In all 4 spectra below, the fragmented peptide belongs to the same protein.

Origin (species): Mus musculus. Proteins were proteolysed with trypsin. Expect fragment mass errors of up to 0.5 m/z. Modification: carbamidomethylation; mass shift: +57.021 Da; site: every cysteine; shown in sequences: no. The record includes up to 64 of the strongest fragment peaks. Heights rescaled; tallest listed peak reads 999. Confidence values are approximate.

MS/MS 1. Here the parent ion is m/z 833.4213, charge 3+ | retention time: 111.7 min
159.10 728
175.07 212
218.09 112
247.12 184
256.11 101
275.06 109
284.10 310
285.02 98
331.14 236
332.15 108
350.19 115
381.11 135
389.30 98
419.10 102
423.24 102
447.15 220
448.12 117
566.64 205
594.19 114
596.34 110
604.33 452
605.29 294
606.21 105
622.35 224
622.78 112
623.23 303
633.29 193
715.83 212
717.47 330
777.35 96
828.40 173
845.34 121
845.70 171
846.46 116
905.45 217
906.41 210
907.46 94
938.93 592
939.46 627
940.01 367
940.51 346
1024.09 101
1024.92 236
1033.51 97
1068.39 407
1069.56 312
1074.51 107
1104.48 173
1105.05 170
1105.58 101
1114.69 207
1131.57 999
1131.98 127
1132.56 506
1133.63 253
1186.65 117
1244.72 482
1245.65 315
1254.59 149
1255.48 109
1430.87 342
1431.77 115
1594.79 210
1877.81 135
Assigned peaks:
159.10 → immonium W
175.07 → y1+
389.30 → y3+
423.24 → y7++
566.64 → y10++
604.33 → y5+
622.35 → b5+
623.23 → y11++
715.83 → y12++
717.47 → y6+
845.70 → y7+
905.45 → b8+
938.93 → y16++
1024.09 → y18++
1068.39 → b9+
1069.56 → b9+ M+1
1074.51 → y9+
1104.48 → y19++
1131.57 → y10+
1244.72 → y11+
1245.65 → y11+ M+1
1254.59 → b10+
1255.48 → b10+ M+1
1430.87 → y12+
1431.77 → y12+ M+1
Putative IDs: {"KYCGLPGEYWLGNDKISQLTR": "very high, 99%"}

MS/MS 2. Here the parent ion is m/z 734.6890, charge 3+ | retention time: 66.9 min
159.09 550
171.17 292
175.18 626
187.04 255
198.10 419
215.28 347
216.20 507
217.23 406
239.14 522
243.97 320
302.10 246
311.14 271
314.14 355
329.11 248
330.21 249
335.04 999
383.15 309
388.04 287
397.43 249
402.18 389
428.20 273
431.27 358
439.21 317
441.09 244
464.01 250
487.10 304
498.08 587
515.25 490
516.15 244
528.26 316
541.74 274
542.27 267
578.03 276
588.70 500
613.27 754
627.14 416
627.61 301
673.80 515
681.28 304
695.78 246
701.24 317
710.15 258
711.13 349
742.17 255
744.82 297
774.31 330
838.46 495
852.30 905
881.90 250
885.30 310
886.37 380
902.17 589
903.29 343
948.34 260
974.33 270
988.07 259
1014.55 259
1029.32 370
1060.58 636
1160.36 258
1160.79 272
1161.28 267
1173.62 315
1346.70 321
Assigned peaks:
175.18 → y1+
216.20 → b2+
311.14 → b3-H2O+
314.14 → y4++
329.11 → b3+
335.04 → y2+
388.04 → y5++
439.21 → b4-H2O+
487.10 → y7++
498.08 → y3+
515.25 → b9++
627.14 → y4+
774.31 → y5+
902.17 → y6+
903.29 → y6+ M+1
1014.55 → b17++
1029.32 → b9+
1173.62 → y9+
Putative IDs: {"SKIQKLESDISAQM(ox)EYCR": "very high, 99%"}

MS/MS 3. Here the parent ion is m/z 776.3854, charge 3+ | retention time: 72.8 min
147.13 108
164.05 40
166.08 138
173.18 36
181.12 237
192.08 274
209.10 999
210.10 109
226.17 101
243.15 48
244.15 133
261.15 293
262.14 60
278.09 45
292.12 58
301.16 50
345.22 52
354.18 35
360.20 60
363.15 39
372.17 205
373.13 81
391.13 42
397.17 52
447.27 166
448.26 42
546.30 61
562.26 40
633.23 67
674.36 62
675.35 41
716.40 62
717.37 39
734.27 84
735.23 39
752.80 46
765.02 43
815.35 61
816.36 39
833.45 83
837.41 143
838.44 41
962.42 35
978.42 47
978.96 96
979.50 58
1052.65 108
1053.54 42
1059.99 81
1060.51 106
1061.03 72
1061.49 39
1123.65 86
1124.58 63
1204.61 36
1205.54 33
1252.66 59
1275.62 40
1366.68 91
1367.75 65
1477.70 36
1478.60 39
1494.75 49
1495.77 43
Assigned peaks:
147.13 → y1+
181.12 → a2+
192.08 → b2-NH3+
209.10 → b2+
243.15 → y2-H2O+
261.15 → y2+
354.18 → b3-H2O+
360.20 → y3+
372.17 → b3+
447.27 → y4+
448.26 → y4+ M+1
546.30 → y5+
562.26 → y10++
633.23 → b6+
674.36 → y6+
716.40 → b7-H2O+
734.27 → b7+
735.23 → b7+ M+1
815.35 → b8-H2O+
816.36 → b8-H2O+ M+1
833.45 → b8+
837.41 → y7+
838.44 → y7+ M+1
978.96 → y18++
1052.65 → y9+
1053.54 → y9+ M+1
1060.51 → y19++
1123.65 → y10+
1124.58 → y10+ M+1
1204.61 → b11+
1205.54 → b11+ M+1
1252.66 → y11+
1275.62 → b12+
1366.68 → y12+
1367.75 → y12+ M+1
1477.70 → y13-NH3+
1478.60 → y13-NH3+ M+1
1494.75 → y13+
1495.77 → y13+ M+1
Putative IDs: {"AHYGGFTVQNEASKYQVSVNK": "very high, 99%"}

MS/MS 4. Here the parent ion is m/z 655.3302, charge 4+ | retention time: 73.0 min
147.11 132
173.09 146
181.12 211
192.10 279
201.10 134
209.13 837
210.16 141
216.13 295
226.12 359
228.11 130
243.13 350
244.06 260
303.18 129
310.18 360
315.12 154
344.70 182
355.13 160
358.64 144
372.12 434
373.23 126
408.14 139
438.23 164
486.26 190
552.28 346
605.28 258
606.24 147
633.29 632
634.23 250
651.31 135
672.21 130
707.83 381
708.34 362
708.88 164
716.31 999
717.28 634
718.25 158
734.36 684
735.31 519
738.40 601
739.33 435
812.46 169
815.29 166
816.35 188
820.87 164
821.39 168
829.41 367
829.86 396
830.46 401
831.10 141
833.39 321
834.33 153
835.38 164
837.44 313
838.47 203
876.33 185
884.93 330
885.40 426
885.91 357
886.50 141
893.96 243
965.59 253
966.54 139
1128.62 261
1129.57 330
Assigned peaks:
147.11 → y1+
181.12 → a2+
209.13 → b2+
310.18 → y2+
372.12 → b3+
373.23 → b3+ M+1
438.23 → y3+
486.26 → b5+
552.28 → y4+
605.28 → a6+
633.29 → b6+
634.23 → b6+ M+1
651.31 → y5+
707.83 → y12++
716.31 → b7-H2O+
734.36 → b7+
738.40 → y6+
815.29 → b8-H2O+
829.86 → y14++
833.39 → b8+
834.33 → b8+ M+1
837.44 → y7+
838.47 → y7+ M+1
965.59 → y8+
966.54 → y8+ M+1
1128.62 → y9+
Putative IDs: {"AHYGGFTVQNEASKYQVSVNKYK": "very high, 99%"}

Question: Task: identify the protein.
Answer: Fibrinogen beta chain (Fgb, Q8K0E8).

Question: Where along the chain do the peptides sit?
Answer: SKIQKLESDISAQMEYCR (197-214), KYCGLPGEYWLGNDKISQLTR (304-324), AHYGGFTVQNEASKYQVSVNK (344-364), AHYGGFTVQNEASKYQVSVNKYK (344-366).

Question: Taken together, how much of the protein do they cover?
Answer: 13% of the sequence (62 out of 481 residues).